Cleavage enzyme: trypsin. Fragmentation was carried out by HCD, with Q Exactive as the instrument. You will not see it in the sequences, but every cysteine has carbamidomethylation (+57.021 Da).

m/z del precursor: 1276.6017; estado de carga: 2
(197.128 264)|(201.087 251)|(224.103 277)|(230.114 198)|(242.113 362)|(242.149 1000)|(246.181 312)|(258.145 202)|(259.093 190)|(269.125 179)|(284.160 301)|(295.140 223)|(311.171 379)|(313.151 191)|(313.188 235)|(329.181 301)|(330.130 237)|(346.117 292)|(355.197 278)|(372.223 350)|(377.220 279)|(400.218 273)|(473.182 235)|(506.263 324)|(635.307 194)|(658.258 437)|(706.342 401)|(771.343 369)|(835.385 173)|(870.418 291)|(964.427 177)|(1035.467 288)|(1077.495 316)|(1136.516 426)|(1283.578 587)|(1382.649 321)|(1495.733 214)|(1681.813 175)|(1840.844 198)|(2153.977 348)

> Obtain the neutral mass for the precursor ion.
Computed: 2551.189 Da. Method: (m/z − 1.00728) × 2.

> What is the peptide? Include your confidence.
GLAASPGSACGQIVFTAEEAEEMVK
ID confidence: secure

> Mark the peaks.
m/z 201.087: internal AE
m/z 224.103: internal SPG-H2O
m/z 230.114: internal AAS
m/z 242.113: internal SPG
m/z 242.149: b3
m/z 246.181: y2
m/z 259.093: internal EE
m/z 313.151: internal ASPG
m/z 313.188: b4
m/z 330.130: internal AEE
m/z 346.117: internal CGQ
m/z 372.223: a5
m/z 377.220: y3
m/z 400.218: b5
m/z 473.182: internal PGSAC
m/z 506.263: y4
m/z 635.307: y5
m/z 706.342: y6
m/z 835.385: y7
m/z 964.427: y8
m/z 1035.467: y9
m/z 1136.516: y10
m/z 1283.578: y11
m/z 1382.649: y12
m/z 1495.733: y13
m/z 1840.844: y16